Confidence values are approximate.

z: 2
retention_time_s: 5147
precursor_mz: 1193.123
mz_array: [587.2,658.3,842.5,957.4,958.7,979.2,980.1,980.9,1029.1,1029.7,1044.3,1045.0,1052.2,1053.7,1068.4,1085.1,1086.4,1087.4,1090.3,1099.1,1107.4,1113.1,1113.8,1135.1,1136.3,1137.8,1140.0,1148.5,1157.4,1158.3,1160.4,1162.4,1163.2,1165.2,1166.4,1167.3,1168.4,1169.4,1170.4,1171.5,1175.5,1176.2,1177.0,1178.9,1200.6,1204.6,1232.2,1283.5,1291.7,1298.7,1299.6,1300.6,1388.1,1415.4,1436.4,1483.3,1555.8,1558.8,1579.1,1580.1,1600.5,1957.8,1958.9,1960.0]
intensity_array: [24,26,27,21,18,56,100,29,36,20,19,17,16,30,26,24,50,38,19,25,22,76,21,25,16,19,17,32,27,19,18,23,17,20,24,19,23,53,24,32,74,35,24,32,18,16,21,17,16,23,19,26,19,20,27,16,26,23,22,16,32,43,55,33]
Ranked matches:
* TLNVPSSEC[+57.0215]VVIEDALAGLQAAK, high, 90%
Mods: carbamidomethylation on C9 | Formula: C102H173N27O36S | Explained intensity: 23% | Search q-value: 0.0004 | Measured neutral mass: 2384.231 Da
Marked peaks: {"y6": 587.2, "y7": 658.3, "y9": 842.5, "y10": 957.4, "y19++": 979.2, "y20++": 1029.1, "y11-H2O": 1068.4, "y11": 1086.4, "b11-H2O": 1168.4, "y13": 1298.7, "y19": 1957.8, "y19 13C": 1958.9}

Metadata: For digestion, trypsin was used. For these spectra the fragmentation method was CID. Fragment masses are of low resolution, good to about 0.5 m/z.